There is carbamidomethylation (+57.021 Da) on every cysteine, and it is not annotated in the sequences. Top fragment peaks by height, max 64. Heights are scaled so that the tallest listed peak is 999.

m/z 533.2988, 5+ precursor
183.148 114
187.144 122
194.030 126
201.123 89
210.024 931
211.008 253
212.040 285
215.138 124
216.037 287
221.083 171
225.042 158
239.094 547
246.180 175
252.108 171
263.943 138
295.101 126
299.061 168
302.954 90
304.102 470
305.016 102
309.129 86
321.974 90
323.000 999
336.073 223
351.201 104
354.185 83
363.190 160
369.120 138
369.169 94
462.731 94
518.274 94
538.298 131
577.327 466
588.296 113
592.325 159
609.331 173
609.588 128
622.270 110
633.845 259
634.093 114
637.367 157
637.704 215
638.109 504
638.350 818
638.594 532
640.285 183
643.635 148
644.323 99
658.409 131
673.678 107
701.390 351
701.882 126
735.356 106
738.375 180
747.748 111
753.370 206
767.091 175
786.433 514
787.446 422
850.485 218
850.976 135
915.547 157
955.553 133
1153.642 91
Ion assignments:
- 246.180: y2
- 658.409: y6
- 787.446: y7
- 915.547: y8
- 701.390: y12 2+
- 786.433: y14 2+
- 850.485: y15 2+
- 955.553: y17 2+
- 637.367: y17 3+
- 747.748: y20 3+
- 753.370: b8
- 1153.642: y10-H2O
- 577.327: y10-H2O 2+
- 588.296: b7-H2O
- 735.356: b8-H2O
- 252.108: internal-GGH
- 309.129: internal-GGHG
- 637.704: y17 3+ isotope
Possible sequences:
- LGGHGPSFPLKGITEQQKEGLEIVK | probable, 90%
Modifications: none
Theoretical neutral mass: 2661.4490 Da
Intensity explained: 27%
Backbone bonds with an ion: 9 of 24
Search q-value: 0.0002
Protein's organism: Homo sapiens
Neutral mass: 2661.458 Da
Residues whose order the peaks leave open: L1-G5, P6-F8, P9-L10, G12-I13, T14-Q17, G20-I23, V24-K25

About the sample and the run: Species listed for the study: Homo sapiens and Mus musculus. enzyme=trypsin. Instrument used: Q Exactive.